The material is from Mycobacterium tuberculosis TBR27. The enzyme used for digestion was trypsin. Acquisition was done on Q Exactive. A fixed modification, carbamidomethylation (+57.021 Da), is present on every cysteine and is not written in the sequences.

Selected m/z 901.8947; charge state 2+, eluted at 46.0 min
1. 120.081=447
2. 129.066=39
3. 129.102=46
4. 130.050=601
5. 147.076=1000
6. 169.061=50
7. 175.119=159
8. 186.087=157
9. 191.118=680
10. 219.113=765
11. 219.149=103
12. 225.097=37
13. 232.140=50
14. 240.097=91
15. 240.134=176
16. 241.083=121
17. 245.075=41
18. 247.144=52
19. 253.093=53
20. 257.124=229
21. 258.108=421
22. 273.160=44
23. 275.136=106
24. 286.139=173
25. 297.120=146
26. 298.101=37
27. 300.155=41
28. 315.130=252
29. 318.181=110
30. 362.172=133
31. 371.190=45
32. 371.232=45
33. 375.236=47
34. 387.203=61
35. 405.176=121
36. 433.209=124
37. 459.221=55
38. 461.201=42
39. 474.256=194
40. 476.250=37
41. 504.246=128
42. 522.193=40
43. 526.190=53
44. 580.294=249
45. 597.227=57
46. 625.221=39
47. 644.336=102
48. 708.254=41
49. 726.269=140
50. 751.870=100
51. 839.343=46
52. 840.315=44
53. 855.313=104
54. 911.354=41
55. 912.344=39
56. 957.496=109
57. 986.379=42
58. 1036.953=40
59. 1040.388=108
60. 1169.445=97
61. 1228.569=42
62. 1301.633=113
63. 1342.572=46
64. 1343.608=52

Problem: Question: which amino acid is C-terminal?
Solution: Glutamine [Q].

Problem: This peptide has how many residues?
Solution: It contains 17 residues.

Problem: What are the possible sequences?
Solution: AFVDAIEASHDADEGQQ (0.99)

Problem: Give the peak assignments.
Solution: y1 +Q (147.076), y2 +Q (275.136), y4 +EG (461.201), y9 (986.379), b2 +AF (219.113), b3 +V (318.181), b4 +D (433.209), b5 +A (504.246), y1-H2O (129.066), y1-NH3 (130.050), y2-H2O (257.124), y2-NH3 (258.108), y3-NH3 (315.130), y10-NH3 (1040.388), y11-NH3 (1169.445), a2 (191.118), a5 (476.250), internal-GQ (186.087), internal-FV-CO (219.149), internal-SH (225.097), internal-DE (245.075), internal-FV (247.144), internal-HD (253.093), internal-VDA (286.139), internal-DAI (300.155), internal-FVD (362.172), Imm-F (120.081)

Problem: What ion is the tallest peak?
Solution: m/z 147.076 = y1; the last residue (Q), charge 1+.

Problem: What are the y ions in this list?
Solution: y1, y2, y4 and y9.

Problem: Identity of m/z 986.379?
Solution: m/z 986.379 is labelled y9, which refers to the last 9 residues (SHDADEGQQ), charge 1+.